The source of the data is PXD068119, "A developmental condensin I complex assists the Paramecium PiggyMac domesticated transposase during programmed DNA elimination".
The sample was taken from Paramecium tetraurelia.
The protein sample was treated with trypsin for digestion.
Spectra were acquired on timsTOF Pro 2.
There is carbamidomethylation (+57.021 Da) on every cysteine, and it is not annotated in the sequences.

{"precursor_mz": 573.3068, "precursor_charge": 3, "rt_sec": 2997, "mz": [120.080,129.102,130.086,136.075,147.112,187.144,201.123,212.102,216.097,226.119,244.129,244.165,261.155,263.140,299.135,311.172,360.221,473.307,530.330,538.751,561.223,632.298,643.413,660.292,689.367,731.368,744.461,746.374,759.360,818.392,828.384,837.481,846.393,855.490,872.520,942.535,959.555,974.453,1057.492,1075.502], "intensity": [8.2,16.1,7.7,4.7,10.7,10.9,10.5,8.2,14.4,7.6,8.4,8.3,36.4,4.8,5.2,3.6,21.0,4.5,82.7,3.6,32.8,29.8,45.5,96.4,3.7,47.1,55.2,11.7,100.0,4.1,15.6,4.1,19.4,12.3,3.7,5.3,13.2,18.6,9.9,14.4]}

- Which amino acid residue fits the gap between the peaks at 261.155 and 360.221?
  The difference is 99.066, which corresponds to valine (V), residue mass 99.068.

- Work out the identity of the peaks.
  147.112 = y1 | 261.155 = y2 | 360.221 = y3 | 473.307 = y4 | 530.330 = y5 | 643.413 = y6 | 744.461 = y7 | 872.520 = y8 | 959.555 = y9 | 561.223 = b5 | 660.292 = b6 | 759.360 = b7 | 846.393 = b8 | 974.453 = b9 | 1075.502 = b10 | 129.102 = y1-H2O | 130.086 = y1-NH3 | 244.129 = y2-NH3 | 855.490 = y8-NH3 | 828.384 = b8-H2O | 1057.492 = b10-H2O | 632.298 = a6 | 731.368 = a7 | 216.097 = int. SQ

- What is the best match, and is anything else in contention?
  SSDRDVVSQTIGLVNK - very high, 99%

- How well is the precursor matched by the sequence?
  Since the calculated m/z is 573.3075, the error works out to -1.2 ppm.

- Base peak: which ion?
  You are looking at b7 at m/z 759.360, which corresponds to the first 7 residues (SSDRDVV), charge 1+.

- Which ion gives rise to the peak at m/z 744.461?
  It is y7 at m/z 744.461: the last 7 residues (TIGLVNK), charge 1+.